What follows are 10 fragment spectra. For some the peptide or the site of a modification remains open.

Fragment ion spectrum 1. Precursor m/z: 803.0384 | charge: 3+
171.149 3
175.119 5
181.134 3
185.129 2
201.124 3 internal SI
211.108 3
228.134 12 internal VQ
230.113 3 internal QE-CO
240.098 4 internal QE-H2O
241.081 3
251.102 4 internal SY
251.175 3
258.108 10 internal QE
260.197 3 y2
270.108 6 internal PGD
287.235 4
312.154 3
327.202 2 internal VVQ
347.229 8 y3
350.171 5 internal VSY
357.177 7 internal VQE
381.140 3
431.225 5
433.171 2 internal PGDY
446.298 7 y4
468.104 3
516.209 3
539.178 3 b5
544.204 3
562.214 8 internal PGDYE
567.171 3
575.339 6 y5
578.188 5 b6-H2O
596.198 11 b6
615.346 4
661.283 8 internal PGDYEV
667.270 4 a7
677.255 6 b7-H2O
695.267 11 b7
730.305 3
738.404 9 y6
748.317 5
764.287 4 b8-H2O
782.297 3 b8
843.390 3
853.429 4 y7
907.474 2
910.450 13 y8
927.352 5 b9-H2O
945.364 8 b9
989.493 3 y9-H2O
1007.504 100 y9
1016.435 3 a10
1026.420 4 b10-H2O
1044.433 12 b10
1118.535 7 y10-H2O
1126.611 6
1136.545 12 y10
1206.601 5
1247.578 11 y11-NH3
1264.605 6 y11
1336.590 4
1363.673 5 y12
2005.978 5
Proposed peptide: KDGSC[Trioxidation]GVSYVVQEPGDYEVSIK
How sure: 0.80
Measured neutral mass: 2406.093 Da

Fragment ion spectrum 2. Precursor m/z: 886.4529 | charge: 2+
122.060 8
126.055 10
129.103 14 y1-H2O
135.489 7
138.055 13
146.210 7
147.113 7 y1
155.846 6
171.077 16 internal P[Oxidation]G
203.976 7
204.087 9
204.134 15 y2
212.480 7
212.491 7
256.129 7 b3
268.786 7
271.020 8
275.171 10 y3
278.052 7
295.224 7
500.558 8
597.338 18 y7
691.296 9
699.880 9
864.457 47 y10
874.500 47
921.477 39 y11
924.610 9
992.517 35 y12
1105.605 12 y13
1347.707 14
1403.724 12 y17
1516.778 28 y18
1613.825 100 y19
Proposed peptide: TGPP[Oxidation]GPSGIAGPP[Oxidation]GPPGAAGK
How sure: 0.65
Measured neutral mass: 1770.891 Da

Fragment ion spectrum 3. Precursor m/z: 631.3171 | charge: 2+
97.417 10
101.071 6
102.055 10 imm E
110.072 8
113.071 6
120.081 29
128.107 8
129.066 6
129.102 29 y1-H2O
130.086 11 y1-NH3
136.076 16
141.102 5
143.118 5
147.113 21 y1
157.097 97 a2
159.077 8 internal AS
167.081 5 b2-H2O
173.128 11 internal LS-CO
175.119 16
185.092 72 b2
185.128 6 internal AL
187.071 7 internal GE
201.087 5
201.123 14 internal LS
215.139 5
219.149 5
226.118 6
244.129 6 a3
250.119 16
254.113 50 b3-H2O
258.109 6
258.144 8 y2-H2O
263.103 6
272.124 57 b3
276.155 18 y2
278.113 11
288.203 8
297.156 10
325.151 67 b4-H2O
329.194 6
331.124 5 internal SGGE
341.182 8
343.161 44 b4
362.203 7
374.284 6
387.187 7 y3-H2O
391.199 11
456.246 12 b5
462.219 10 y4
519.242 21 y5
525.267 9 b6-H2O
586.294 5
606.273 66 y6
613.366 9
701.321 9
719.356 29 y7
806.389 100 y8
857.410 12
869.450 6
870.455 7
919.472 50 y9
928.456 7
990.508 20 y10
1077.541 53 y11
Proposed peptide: [Delta:H(2)C(2)]-SASALSISGGEEK
How sure: 0.90
Mods: an acetaldehyde adduct on the N-terminus | Monoisotopic mass: 1260.6198 Da | Measured neutral mass: 1260.620 Da | Stretches of unproven order: S1-A2, G10-E11

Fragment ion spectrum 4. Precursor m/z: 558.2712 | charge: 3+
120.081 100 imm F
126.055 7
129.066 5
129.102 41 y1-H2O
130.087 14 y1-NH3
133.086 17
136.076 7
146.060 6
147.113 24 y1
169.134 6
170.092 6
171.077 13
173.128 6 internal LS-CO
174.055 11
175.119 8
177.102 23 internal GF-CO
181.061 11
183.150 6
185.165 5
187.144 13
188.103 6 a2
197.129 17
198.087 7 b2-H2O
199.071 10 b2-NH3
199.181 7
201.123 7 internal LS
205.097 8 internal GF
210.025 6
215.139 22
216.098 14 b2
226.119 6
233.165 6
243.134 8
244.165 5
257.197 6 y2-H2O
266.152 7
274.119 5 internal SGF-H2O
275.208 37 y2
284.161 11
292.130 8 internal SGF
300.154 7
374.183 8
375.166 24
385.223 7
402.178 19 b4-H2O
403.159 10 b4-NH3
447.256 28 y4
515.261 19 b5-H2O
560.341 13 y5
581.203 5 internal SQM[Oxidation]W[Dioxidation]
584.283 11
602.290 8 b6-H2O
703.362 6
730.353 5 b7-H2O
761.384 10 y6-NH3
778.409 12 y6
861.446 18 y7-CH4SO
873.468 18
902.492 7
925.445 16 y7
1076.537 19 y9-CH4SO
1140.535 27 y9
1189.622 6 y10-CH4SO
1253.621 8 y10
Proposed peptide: QSGFLSQM[Oxidation]W[Dioxidation]IGDKK
How sure: 0.90
Mods: oxidation on M8 and dioxidation on W9 | Monoisotopic mass: 1671.7927 Da | Protein match: Beta-galactosidase (lacZ, P00722) | Protein positions: 762-775 | Measured neutral mass: 1671.792 Da | Stretches of unproven order: Q1-S2, G3-F4, S6-Q7, G11-D12

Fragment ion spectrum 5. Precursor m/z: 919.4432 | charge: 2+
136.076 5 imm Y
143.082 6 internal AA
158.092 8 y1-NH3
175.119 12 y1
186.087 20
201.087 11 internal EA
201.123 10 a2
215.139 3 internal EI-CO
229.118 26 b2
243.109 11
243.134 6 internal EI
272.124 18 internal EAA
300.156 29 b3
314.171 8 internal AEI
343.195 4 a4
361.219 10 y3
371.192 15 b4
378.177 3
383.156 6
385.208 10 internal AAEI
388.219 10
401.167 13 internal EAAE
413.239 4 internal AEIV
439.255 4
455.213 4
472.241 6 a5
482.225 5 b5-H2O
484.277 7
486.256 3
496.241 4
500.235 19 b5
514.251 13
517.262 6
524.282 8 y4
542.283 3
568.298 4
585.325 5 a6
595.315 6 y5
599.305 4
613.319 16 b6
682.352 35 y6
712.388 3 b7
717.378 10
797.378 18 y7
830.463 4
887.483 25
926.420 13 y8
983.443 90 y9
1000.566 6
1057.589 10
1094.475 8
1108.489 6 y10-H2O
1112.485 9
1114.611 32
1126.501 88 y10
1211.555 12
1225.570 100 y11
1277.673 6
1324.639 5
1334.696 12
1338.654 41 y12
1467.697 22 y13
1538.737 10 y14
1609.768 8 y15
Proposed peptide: VEAAEIVE[Methyl]GEDSAYSVR
How sure: 0.90
Mods: methylation on E8 | Monoisotopic mass: 1836.8741 Da | Protein match: Filamin-C (FLNC, Q14315) | Protein positions: 2261-2277 | Measured neutral mass: 1836.872 Da | Stretches of unproven order: V1-E2, S15-V16

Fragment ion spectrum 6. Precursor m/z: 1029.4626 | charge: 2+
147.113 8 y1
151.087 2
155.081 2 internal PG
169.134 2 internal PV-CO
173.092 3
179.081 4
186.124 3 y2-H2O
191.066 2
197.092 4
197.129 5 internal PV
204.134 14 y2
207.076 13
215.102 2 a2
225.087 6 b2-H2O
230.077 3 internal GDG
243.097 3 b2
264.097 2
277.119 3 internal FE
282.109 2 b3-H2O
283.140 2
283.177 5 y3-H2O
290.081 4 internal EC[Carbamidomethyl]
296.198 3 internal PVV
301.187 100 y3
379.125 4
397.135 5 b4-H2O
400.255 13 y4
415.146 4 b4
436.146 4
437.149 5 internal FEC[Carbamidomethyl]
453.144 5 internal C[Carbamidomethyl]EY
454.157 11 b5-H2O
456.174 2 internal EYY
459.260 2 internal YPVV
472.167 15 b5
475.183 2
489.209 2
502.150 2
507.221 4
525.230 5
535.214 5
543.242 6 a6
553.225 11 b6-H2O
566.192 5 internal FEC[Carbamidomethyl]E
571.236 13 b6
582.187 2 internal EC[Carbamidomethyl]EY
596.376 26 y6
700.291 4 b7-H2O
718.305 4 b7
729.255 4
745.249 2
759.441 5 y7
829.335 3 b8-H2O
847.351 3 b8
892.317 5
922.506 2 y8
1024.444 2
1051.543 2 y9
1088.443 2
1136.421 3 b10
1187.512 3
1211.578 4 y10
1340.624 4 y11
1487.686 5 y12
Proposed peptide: [Acetyl]-EAGDGVFEC[Carbamidomethyl]EYYPVVPGK
How sure: 0.80
Measured neutral mass: 2056.911 Da

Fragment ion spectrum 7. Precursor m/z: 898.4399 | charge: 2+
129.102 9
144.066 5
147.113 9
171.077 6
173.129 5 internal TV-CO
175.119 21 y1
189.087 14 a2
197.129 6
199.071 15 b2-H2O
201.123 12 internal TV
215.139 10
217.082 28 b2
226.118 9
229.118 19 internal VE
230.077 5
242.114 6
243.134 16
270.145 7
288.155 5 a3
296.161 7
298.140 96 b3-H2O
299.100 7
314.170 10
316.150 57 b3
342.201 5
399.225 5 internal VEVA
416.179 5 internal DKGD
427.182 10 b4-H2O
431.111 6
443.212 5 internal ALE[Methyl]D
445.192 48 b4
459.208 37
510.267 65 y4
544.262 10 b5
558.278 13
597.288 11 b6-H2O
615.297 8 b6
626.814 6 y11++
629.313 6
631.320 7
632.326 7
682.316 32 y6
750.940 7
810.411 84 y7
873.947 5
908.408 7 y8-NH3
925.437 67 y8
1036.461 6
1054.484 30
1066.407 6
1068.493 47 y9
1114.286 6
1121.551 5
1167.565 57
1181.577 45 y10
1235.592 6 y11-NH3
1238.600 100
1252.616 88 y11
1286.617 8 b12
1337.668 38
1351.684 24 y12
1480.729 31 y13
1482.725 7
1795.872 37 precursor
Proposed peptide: DTVEVALE[Methyl]DKGDSTFR
How sure: 0.85
Mods: methylation on E8 | Monoisotopic mass: 1794.8636 Da | Protein match: Filamin-C (FLNC, Q14315) | Protein positions: 422-437 | Measured neutral mass: 1794.865 Da | Stretches of unproven order: D1-T2, G11-D12, S13-F15

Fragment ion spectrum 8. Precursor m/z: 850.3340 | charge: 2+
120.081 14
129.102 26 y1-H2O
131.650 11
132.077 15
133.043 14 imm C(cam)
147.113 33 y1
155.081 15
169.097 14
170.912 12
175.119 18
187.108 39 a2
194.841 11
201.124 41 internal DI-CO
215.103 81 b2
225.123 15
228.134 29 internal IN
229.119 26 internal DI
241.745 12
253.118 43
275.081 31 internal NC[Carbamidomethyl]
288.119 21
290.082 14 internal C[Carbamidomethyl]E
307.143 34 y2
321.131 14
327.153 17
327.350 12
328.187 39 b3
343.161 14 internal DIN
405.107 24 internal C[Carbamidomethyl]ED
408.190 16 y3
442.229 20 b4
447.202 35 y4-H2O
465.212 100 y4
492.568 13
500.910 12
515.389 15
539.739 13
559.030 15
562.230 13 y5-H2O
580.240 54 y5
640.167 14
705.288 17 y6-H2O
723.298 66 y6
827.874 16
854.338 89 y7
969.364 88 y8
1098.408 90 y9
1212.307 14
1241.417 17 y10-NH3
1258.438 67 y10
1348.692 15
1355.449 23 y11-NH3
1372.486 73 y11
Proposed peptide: VDINC[Carbamidomethyl]EDME[Methyl]DGTC[Carbamidomethyl]K
How sure: 0.90
Mods: carbamidomethylation on C5, methylation on E9 and carbamidomethylation on C13 | Monoisotopic mass: 1698.6535 Da | Measured neutral mass: 1698.653 Da | Stretches of unproven order: V1-D2

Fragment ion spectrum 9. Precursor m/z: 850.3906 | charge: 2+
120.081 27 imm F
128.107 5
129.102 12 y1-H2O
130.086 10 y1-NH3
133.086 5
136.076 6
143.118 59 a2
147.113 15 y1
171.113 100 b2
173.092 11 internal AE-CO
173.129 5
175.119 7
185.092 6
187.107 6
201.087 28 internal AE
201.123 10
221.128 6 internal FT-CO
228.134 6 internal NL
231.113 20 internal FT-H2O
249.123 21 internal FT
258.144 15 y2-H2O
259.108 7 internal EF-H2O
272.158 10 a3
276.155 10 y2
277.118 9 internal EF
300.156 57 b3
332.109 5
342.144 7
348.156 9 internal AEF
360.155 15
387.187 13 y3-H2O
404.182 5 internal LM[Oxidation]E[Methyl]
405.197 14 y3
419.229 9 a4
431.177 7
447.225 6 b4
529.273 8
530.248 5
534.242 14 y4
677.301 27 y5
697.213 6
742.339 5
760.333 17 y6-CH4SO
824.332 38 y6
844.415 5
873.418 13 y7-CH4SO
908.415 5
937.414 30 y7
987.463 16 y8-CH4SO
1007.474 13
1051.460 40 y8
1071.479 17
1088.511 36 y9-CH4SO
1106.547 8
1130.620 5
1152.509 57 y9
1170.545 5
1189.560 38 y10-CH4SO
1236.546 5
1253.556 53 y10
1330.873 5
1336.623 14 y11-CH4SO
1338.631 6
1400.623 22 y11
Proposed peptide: VAEFTTNLM[Oxidation]E[Methyl]EEEK
How sure: 0.80
Could also be: VAEFTTNLM[Oxidation]EE[Methyl]EEK (prob. 0.10)
The peaks do not settle the modification site.
Protein match: Myosin-9 (Myh9, Q8VDD5) | Protein positions: 1001-1014 | Measured neutral mass: 1698.767 Da

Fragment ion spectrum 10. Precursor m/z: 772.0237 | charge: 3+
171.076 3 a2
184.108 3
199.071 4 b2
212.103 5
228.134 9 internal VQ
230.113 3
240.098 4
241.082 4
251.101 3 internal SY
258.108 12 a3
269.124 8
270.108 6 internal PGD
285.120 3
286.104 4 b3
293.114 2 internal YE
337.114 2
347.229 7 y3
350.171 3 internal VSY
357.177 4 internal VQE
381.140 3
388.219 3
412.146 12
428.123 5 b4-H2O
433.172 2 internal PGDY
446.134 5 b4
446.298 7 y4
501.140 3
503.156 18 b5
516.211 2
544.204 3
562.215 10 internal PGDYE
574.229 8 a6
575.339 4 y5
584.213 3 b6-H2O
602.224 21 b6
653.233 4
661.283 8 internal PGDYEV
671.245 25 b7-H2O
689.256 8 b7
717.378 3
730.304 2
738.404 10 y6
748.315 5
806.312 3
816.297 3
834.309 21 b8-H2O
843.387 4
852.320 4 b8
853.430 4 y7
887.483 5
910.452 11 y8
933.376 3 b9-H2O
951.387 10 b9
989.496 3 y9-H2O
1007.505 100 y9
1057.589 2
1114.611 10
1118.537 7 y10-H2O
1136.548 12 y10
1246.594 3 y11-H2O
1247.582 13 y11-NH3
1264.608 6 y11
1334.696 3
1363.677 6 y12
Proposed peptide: [Delta:H(2)C(2)]-DGSC[Carbamidomethyl]GVSYVVQEPGDYEVSIK
How sure: 0.85
Mods: an acetaldehyde adduct on the N-terminus and carbamidomethylation on C4 | Monoisotopic mass: 2313.0471 Da | Measured neutral mass: 2313.049 Da | Stretches of unproven order: D1-G2, S19-K21

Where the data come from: The study's record names Homo sapiens and Mus musculus. C2 myotube lysate incubated with Ni-NTA beads carrying His-tagged FLNc d1-3 or d18-21; elution in Laemmli buffer, SDS-PAGE, one band per lane, in-gel tryptic digest; nano-LC (µPAC C18, 1 h gradient) on Q Exactive Plus, HCD. Enzyme: trypsin. Where isotope peaks gave a fragment's charge, it was converted to its singly charged m/z.